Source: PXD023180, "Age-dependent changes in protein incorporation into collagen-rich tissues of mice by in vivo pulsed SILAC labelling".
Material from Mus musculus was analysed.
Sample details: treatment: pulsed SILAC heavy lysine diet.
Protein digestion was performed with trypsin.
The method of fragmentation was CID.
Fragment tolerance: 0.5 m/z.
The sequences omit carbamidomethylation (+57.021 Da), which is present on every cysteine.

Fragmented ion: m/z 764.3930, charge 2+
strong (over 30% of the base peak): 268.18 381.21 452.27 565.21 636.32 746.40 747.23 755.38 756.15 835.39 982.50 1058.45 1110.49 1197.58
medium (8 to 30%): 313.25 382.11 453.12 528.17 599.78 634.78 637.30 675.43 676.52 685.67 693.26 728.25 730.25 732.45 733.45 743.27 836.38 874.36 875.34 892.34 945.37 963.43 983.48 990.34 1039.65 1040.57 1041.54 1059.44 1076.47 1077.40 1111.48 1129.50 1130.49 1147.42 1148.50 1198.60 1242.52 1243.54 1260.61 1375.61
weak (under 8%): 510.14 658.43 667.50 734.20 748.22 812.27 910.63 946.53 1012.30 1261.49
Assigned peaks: 268.18 (y2), 381.21 (y3), 452.27 (y4), 565.21 (y5), 636.32 (y6), 835.39 (y8), 982.50 (y9), 1110.49 (y10), 1197.58 (y11), 599.78 (y11^2+), 634.78 (y12^2+), 693.26 (b7), 892.34 (b9), 963.43 (b10), 1076.47 (b11), 1147.42 (b12), 1260.61 (b13), 1375.61 (b14), 313.25 (b4-H2O), 528.17 (b6-H2O), 874.36 (b9-H2O), 945.37 (b10-H2O), 1058.45 (b11-H2O), 1129.50 (b12-H2O), 1242.52 (b13-H2O), 755.38 (precursor-H2O^2+), 382.11 (y3 M+1), 453.12 (y4 M+1), 637.30 (y6 M+1), 836.38 (y8 M+1), 946.53 (b10-H2O M+1), 983.48 (y9 M+1), 1077.40 (b11 M+1), 1111.48 (y10 M+1), 1148.50 (b12 M+1), 1198.60 (y11 M+1), 1261.49 (b13 M+1)
Interpretation: GTTASQM[+15.9949]AQALALDK[+6.0201] [99%]
Modified residues: oxidation on M7 and a heavy SILAC label on K15 | Calculated mass: 1526.7706 Da | Explained intensity: 68% | Bond coverage: 11 of 14 | Stretches of unproven order: G1-T3, A8-Q9